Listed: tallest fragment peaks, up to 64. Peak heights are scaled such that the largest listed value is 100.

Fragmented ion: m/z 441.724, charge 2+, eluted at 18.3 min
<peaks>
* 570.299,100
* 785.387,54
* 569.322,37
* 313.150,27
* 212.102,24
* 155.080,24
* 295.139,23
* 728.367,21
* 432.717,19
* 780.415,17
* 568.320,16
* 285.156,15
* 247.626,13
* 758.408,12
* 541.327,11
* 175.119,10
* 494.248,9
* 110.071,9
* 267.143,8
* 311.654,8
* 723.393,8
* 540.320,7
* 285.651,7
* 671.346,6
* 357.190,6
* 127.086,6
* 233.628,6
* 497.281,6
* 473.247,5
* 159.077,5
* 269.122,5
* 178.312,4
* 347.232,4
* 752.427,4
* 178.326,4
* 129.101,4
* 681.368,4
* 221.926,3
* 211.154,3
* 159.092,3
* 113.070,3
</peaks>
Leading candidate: PGGTPGGPSR (99%)
Monoisotopic mass: 881.4355 Da
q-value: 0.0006
Peptide ends: one end was not made by the enzyme
Assigned peaks:
570.299: y6
785.387: y9
313.150: b4
212.102: b3
155.080: b2
295.139: b4-H2O
728.367: y8
432.717: prec-H2O 2+
285.156: a4
175.119: y1
285.651: y6 2+
671.346: y7
127.086: a2
473.247: y5
159.077: internal-GT

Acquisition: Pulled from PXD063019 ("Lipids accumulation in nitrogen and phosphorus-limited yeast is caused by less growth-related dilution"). Organisms in this study: Yarrowia lipolytica and Rhodotorula toruloides. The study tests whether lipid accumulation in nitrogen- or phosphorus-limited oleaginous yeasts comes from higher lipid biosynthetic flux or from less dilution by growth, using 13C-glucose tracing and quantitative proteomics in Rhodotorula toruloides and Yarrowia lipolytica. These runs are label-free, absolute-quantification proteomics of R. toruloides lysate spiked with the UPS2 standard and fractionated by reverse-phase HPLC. Sample conditions: strain: IFO0880; material: cells; method: label-free data-dependent acquisition, Orbitrap Fusion Lumos. The enzyme used for digestion was trypsin. Fragmentation mode: HCD.